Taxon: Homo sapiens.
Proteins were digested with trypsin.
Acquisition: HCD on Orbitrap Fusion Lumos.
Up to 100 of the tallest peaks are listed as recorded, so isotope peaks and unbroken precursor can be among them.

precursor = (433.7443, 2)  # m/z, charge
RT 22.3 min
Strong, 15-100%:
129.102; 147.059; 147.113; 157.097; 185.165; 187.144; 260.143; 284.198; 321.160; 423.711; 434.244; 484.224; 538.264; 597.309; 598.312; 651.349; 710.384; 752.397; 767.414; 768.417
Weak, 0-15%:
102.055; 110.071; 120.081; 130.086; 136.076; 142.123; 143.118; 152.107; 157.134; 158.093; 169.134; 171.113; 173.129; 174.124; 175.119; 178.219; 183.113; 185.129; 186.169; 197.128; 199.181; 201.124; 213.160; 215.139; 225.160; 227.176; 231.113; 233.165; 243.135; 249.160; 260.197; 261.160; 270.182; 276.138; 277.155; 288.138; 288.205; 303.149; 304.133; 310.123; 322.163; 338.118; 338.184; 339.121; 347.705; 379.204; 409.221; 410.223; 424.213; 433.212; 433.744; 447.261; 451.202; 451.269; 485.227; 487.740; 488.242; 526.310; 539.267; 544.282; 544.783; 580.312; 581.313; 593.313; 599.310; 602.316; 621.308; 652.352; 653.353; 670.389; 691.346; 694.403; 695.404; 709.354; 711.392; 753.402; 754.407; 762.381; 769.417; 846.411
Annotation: y1 +K (147.113); y2 +C(pam) (321.160); y3 +Y (484.224); y4 +L (597.309); y6 +GI (767.414); b2 +VG (157.097); b3 +I (270.182); y1-NH3 (130.086); y2-H2O (303.149); y2-NH3 (304.133); a2 (129.102); p++ (433.744); internal GI-CO (143.118); internal GI (171.113); internal IL-CO (199.181); internal IL (227.176); internal LY-CO (249.160); internal LY (277.155); internal GIL (284.198); internal YC(pam)-CO (310.123); internal YC(pam) (338.118); internal GILY (447.261); internal LYC(pam) (451.202); immonium Y (136.076); y2 13C (322.163); internal YC(pam) 13C (339.121); y3 13C (485.227); y4 13C (598.312); y4 13C2 (599.310); y6 13C (768.417); y6 13C2 (769.417)
Assignment: VGILYC(pam)K (90%)
Chemical formula: C40H67N9O10S; Precursor mass error: +1.0 ppm; Explained intensity: 52%; Organism: Homo sapiens; Neutral mass: 865.474 Da; Order not fixed by the main ion series: none